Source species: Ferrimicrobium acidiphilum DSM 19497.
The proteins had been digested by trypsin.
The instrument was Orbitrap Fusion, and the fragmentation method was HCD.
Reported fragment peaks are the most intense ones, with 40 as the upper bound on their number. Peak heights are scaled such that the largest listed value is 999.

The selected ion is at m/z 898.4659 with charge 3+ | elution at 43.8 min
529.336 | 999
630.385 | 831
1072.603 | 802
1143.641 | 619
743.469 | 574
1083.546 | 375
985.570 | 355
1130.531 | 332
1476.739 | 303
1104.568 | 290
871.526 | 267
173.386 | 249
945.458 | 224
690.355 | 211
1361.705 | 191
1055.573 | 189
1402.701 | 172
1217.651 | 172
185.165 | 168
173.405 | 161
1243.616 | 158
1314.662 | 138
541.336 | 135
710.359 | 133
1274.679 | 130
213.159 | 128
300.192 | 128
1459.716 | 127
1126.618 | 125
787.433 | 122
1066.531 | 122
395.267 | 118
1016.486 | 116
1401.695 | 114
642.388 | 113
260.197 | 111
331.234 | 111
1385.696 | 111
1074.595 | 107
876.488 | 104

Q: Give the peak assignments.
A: 529.336 -> y5; 630.385 -> y6; 1072.603 -> y10; 1143.641 -> y11; 743.469 -> y7; 985.570 -> y9; 1476.739 -> y14; 1104.568 -> b10; 871.526 -> y8; 1361.705 -> y13; 1055.573 -> y10-NH3; 1402.701 -> b13-NH3; 1217.651 -> b11; 185.165 -> a2; 1314.662 -> b12-H2O; 541.336 -> b5; 1274.679 -> y12; 213.159 -> b2; 300.192 -> b3; 1459.716 -> y14-NH3; 1126.618 -> y11-NH3; 787.433 -> b7-H2O; 395.267 -> b4-H2O; 1401.695 -> b13-H2O; 642.388 -> b6; 260.197 -> y2; 331.234 -> y3; 876.488 -> b8

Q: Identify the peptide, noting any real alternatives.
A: VISLQTYANNIDSMASNQITPTAIK
Certainty: high

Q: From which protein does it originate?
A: Transposase DDE domain-containing protein (FEAC_29680, A0A0D8FSU1), residues 275 to 299 (shared; other genes: 1).

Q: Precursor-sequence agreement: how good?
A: The calculated m/z equals 898.4653; accordingly, the error equals +0.6 ppm.